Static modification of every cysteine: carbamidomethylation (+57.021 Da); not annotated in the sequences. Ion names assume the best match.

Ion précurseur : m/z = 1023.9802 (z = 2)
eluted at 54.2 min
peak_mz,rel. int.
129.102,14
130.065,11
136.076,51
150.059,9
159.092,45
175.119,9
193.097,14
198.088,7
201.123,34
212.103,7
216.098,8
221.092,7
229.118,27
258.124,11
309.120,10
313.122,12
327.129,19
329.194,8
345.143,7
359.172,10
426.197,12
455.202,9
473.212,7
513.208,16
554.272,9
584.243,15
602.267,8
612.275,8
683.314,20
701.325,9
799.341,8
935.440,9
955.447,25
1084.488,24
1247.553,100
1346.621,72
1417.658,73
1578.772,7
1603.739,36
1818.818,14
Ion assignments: [(150.059, "y1 +M"), (313.122, "y2 +Y"), (799.341, "y7"), (955.447, "y8 +R"), (1084.488, "y9 +E"), (1247.553, "y10 +Y"), (1346.621, "y11 +V"), (1417.658, "y12 +A"), (1603.739, "y13 +W"), (1818.818, "y16 +GGT"), (229.118, "b2 +VE"), (701.325, "b7"), (426.197, "b5-H2O"), (612.275, "b6-H2O"), (683.314, "b7-H2O"), (201.123, "a2"), (193.097, "int GY-CO"), (198.088, "int GGT-H2O"), (212.103, "int PN"), (216.098, "int GGT"), (221.092, "int GY"), (258.124, "int WA"), (345.143, "int EGGT"), (359.172, "int TWA"), (136.076, "imm. Y"), (159.092, "imm. W")]
Proposed peptides:
1. VEGGTWAVYERPNFAGYM | 99%
Calculated mass: 2045.9305 Da
Bond coverage: 10 of 17
Organism: Homo sapiens
Observed mass: 2045.946 Da
Peptide ends: one end was not made by the enzyme
Order not fixed by the main ion series: V1-E2, G3-T5, P12-G16

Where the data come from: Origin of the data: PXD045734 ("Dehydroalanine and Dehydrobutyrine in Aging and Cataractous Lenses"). The sample material stems from Homo sapiens. The sample: material: lens fiber cells; extract: urea-insoluble fraction; lens region: outer nucleus. The digestion used trypsin. The fragmentation method was HCD, and the measurements were made on Q Exactive.